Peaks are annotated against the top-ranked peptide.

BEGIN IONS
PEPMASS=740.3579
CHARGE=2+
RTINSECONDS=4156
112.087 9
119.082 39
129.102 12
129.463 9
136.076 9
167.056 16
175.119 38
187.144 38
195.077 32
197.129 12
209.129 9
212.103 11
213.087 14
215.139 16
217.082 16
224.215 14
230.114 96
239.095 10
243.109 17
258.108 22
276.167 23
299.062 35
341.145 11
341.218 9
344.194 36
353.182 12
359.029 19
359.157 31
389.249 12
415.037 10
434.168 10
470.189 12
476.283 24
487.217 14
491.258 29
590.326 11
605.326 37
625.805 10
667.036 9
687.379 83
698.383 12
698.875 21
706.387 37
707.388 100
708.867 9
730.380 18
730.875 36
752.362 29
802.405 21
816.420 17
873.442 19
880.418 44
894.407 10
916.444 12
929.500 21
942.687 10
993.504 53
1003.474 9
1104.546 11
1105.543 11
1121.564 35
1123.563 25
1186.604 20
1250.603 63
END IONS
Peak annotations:
- y1 +R, 175.119
- y2 +T, 276.167
- y3 +L, 389.249
- y4 +S, 476.283
- y5 +E, 605.326
- y6 +M[+15.9949], 752.362
- y7 +Q, 880.418
- y8 +L, 993.504
- y9 +Q, 1121.564
- y10 +E, 1250.603
- y10++, 625.805
- b2 +TQ, 230.114
- b3 +E, 359.157
- b4 +Q, 487.217
- y7-CH4SO, 816.420
- y8-CH4SO, 929.500
- y9-NH3, 1104.546
- y10-CH4SO, 1186.604
- b2-H2O, 212.103
- b2-NH3, 213.087
- b3-H2O, 341.145
- b4-NH3, 470.189
- imm(R-NH3), 112.087
- y9-NH3 iso1, 1105.543
Top hit: TQEQLQM[+15.9949]ESLTR
Match confidence: very high
Mods: oxidation on M7
Elemental formula: C59H102N18O24S
Error: -1.5 ppm
Matched intensity: 43%
Bond coverage: 10 of 11
From protein: Kinesin-like kinetochore motor protein CENP-meta (cmet, Q9NCG0)
Residues: 1471-1482
Protein's organism: Drosophila melanogaster
Precursor neutral mass: 1478.701 Da
Order not shown by the fragments: T1-Q2

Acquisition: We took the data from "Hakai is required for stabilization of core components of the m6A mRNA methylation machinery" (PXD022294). Source organism: Drosophila melanogaster. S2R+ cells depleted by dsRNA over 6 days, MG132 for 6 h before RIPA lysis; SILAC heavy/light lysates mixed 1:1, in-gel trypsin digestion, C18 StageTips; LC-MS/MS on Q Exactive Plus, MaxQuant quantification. Sample conditions: strain: S2R+; material: cells; genotype: control knockdown (lacZ dsRNA). Enzymatic digestion was performed using trypsin. Spectra from Q Exactive Plus, fragmentation method HCD.